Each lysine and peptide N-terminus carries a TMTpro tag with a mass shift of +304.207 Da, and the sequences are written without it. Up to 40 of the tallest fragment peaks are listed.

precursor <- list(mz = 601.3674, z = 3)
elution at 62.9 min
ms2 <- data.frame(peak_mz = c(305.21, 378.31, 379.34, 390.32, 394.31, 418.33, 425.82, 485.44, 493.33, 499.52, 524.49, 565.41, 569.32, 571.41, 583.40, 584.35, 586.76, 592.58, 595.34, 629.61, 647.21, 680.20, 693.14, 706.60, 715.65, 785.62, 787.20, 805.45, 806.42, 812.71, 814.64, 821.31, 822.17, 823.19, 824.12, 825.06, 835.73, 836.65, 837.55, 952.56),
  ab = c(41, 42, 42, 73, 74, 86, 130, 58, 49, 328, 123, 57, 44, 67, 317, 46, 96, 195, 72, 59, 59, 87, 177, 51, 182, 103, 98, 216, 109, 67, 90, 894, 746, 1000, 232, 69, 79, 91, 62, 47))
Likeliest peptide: IKFPYTAPTR (confidence 98%)
Mods: only the fixed ones
Chemical formula: C73[13C]14H138N16[15N]4O20
Monoisotopic mass: 1801.0747 Da
Matched intensity: 26%
Cleavages seen: 7 of 9
Order not fixed by the main ion series: P4-Y5, P8-T9
Peak annotations:
- a1+, 390.32
- y7-H2O++, 394.31
- b1+, 418.33
- b2++, 425.82
- b3++, 499.52
- b5++, 629.61
- b6++, 680.20
- y9++, 693.14
- b7-H2O++, 706.60
- b7++, 715.65
- y7+, 805.45
- y7+ M+1, 806.42
- b9++, 814.64
- y8+, 952.56

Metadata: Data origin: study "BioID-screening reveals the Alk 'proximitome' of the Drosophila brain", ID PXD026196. The sample was obtained from Drosophila melanogaster. Recorded for this sample: material: larval brain; extract: streptavidin pull-down of biotinylated proteins. The protease here was trypsin. For these measurements the instrument was Orbitrap Fusion Lumos and fragmentation was done by CID. Low-resolution MS/MS; allow 0.5 m/z on fragment masses.